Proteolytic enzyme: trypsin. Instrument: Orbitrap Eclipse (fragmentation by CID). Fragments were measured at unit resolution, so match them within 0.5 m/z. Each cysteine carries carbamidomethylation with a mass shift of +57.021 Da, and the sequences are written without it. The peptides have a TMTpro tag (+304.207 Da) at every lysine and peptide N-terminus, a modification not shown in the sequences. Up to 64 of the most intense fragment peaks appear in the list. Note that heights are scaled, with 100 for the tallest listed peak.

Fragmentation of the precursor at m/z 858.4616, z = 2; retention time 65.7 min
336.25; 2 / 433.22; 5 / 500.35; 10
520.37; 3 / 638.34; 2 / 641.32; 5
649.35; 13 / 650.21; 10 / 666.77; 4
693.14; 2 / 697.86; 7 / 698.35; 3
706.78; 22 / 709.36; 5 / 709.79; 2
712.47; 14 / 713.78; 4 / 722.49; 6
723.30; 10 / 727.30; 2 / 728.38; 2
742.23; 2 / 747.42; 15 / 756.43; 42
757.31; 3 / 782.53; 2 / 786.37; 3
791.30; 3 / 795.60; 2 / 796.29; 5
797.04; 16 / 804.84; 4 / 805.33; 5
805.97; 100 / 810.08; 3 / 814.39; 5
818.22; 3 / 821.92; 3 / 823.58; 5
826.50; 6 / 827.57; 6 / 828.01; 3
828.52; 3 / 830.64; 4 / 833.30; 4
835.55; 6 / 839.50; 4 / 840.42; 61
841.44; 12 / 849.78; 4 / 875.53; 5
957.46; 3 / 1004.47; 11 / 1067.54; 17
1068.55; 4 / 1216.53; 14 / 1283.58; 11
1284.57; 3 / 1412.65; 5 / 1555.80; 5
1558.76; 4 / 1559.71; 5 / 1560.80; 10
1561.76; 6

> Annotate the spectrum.
- 500.35: y4
- 712.47: y6
- 841.44: y7
- 1067.54: y9
- 1283.58: y11
- 433.22: b1
- 520.37: b2
- 649.35: b3
- 875.53: b5
- 1004.47: b6
- 1216.53: b8
- 1068.55: y9 iso1
- 1284.57: y11 iso1

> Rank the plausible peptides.
QSEPEEPDLVLR
Estimated confidence: confident, 99%

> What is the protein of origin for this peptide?
Beta-lactamase class C penicillin binding protein (KY5_7014c, A0A291QKD1), residues 307 to 318.

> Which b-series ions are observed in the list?
b1, b2, b3, b5, b6 and b8.

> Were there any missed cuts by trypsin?
Zero missed sites.

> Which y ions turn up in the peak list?
y4, y6, y7, y9 and y11.